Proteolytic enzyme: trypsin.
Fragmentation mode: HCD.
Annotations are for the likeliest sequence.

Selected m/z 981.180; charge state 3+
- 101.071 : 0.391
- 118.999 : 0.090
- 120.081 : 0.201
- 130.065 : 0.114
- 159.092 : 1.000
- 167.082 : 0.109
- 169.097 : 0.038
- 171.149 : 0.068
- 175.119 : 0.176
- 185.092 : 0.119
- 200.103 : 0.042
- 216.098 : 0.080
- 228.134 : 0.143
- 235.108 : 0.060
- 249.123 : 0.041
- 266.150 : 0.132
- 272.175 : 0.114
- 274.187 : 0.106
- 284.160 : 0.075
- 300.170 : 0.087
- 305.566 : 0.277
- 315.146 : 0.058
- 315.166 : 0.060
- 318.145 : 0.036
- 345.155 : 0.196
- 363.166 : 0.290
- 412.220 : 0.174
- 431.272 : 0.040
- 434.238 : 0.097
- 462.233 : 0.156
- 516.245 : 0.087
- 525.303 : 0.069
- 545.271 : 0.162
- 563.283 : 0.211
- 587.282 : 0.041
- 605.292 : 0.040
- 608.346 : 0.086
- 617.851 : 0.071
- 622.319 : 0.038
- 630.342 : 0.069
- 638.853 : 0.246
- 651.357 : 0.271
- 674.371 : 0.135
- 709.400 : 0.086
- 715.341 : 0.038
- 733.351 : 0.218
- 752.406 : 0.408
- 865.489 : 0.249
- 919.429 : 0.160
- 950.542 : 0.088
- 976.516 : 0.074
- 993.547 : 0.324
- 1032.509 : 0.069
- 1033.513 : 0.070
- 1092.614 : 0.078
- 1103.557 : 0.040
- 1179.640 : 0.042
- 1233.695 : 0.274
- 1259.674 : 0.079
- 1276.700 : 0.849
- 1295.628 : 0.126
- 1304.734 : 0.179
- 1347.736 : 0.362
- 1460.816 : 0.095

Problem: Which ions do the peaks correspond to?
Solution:
  101.071 imm Q
  120.081 imm F
  159.092 imm W
  167.082 int(PS-18)
  169.097 int(AP)
  175.119 y1
  185.092 int(PS)
  200.103 int(AQ)
  216.098 int(SQ)
  228.134 int(QV)
  235.108 b2
  249.123 int(FT)
  266.150 int(PSV-18)
  272.175 int(WI-28)
  274.187 y2
  284.160 int(PSV)
  300.170 int(WI)
  315.146 int(QW)
  315.166 int(SQV)
  345.155 b3-18
  363.166 b3
  412.220 int(PSVQ)
  431.272 y3
  434.238 a4
  462.233 b4
  525.303 int(PSVQL)
  545.271 b5-18
  563.283 b5
  605.292 int(PTSFTA)
  630.342 y11-17^2
  638.853 y11^2
  651.357 y5
  674.371 y12^2
  752.406 y6
  865.489 y7
  976.516 y8-17
  993.547 y8
  1092.614 y9
  1179.640 y10
  1259.674 y11-17
  1276.700 y11
  1295.628 b12
  1347.736 y12
  1460.816 y13

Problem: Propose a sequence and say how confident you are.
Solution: FSQVTPTSFTAQWIAPSVQLTGYR[Deamidated]VR
Est. probability: 90%

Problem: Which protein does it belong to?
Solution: Fibronectin (Fn1, P11276), residues 1820 to 1845 (shared; other genes: 2).